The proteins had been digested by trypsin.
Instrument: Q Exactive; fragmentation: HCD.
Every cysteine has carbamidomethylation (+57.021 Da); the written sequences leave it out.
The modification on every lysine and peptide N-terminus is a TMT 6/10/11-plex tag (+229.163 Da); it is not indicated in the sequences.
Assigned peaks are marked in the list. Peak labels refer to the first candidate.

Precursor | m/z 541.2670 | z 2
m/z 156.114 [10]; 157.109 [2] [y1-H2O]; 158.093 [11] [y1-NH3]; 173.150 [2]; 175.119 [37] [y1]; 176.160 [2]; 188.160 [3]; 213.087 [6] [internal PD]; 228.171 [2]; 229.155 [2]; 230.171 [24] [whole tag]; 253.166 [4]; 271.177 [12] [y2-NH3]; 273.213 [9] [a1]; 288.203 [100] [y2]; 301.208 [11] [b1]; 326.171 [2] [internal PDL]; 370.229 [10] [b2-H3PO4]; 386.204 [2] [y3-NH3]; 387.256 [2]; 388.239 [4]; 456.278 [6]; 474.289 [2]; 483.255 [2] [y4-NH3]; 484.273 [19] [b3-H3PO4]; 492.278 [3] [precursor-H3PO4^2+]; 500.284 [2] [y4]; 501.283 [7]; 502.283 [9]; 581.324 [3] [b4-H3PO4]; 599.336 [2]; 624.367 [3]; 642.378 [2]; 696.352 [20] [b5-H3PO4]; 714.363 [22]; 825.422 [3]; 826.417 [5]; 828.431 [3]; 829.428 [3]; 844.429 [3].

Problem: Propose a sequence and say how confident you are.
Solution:
1. AS(ph)NPDLR [0.99]

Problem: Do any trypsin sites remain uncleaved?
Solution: Missed sites: 0.